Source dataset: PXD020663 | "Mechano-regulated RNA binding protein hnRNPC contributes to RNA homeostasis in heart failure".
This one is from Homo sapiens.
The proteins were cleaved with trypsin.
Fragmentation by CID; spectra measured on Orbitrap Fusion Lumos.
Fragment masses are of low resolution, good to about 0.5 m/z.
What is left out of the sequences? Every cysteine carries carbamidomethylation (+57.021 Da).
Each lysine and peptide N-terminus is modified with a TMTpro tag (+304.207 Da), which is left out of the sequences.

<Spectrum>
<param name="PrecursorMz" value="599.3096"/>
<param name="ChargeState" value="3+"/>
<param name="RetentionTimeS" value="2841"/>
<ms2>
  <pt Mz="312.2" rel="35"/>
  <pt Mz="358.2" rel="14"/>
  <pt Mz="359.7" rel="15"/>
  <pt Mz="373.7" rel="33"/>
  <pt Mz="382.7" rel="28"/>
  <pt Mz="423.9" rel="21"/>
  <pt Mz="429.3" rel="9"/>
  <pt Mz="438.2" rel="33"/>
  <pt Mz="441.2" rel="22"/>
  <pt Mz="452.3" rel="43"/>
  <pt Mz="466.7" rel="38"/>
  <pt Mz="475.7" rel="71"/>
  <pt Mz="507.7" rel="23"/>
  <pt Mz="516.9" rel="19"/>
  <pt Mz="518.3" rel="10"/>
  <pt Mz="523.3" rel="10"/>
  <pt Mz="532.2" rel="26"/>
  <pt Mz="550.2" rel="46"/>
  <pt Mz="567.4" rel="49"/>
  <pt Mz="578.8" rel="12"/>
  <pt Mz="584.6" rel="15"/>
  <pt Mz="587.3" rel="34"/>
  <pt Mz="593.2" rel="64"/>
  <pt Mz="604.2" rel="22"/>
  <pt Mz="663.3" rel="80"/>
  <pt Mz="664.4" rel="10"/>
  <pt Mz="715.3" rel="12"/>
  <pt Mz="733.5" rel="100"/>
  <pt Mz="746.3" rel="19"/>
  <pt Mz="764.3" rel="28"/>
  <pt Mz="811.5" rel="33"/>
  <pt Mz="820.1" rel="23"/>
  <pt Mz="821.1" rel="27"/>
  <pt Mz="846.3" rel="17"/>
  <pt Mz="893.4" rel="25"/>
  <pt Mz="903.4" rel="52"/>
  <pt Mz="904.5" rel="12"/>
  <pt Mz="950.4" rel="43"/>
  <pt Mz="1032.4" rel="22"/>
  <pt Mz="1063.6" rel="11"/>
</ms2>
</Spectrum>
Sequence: STGLTEGLEYEHR
ID confidence: very high, 99%
Calculated monoisotopic mass: 1794.9073 Da
Bond coverage: 10 of 12
Protein's organism: Homo sapiens
Observed mass: 1794.907 Da
Residues whose order the peaks leave open: S1-G3
Peak identities: y2 at 312.2 | y3 at 441.2 | y4 at 604.2 | y6 at 846.3 | y6++ at 423.9 | y7 at 903.4 | y7++ at 452.3 | y8 at 1032.4 | y8++ at 516.9 | y9++ at 567.4 | b3 at 550.2 | b4 at 663.3 | b5 at 764.3 | b5++ at 382.7 | b6 at 893.4 | b7 at 950.4 | b7++ at 475.7 | b8 at 1063.6 | b12++ at 811.5 | y5-H2O at 715.3 | y8-H2O++ at 507.7 | b6-H2O++ at 438.2 | b7-H2O++ at 466.7 | b8-H2O++ at 523.3 | b8++ or b3-H2O at 532.2 | p-H2O+++ at 593.2 | b4 M+1 at 664.4 | y7 M+1 at 904.5